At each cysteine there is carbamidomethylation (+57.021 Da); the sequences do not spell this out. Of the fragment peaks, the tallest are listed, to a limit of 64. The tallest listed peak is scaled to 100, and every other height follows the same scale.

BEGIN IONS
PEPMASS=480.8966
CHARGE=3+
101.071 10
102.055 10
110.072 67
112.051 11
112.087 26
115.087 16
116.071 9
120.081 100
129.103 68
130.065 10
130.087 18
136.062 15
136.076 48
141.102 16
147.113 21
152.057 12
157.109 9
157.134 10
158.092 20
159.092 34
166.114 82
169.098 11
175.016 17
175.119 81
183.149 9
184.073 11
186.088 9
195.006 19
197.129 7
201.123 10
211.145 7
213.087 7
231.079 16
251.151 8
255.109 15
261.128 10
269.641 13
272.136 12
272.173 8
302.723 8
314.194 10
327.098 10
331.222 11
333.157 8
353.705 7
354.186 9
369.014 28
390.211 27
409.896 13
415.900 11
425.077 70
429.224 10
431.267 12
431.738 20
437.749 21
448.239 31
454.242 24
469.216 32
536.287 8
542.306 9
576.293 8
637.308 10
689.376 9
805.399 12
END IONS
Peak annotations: {"immonium F": 120.081, "y2++": 166.114, "y1": 175.119, "b4-H3PO4": 469.216, "prec-H3PO4+++": 448.239, "immonium R-NH3": 112.087, "y7++": 437.749, "y1-NH3": 158.092, "b2-NH3": 255.109, "b2": 272.136, "y2": 331.222, "b6-H3PO4": 637.308, "y2-NH3": 314.194, "immonium Q": 101.071, "y3-NH3": 429.224, "y4-NH3": 542.306, "y5-NH3": 689.376, "y1-H2O": 157.109, "y9-H3PO4++": 536.287, "y5++": 353.705}
Top candidate: DRQS(+79.97)PAFLDRR (confidence 99%)
Modifications: phosphorylation on S4
Molecular formula: C57H94N21O21P
Backbone bonds with an ion: 5 of 10
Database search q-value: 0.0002
Protein match: Sulfate transporter (NCU02632, Q7SDH8)
Position in protein: 111-121
Protein's organism: Neurospora crassa
Precursor neutral mass: 1439.668 Da
Stretches of unproven order: D1-R2, Q3-S4, P5-A6, F7-D9

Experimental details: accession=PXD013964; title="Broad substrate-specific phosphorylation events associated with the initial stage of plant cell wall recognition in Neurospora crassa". The biological material was derived from Neurospora crassa. Experimental condition: strain: FGSC 2489; genotype: wild type; medium: Vogel's salts, pre-grown on 2% sucrose; treatment: glucomannodextrins; dose: 2 mM; time: 2 minute; extract: IMAC phosphopeptide enrichment. Proteolytic enzyme: trypsin. Measured on Q Exactive.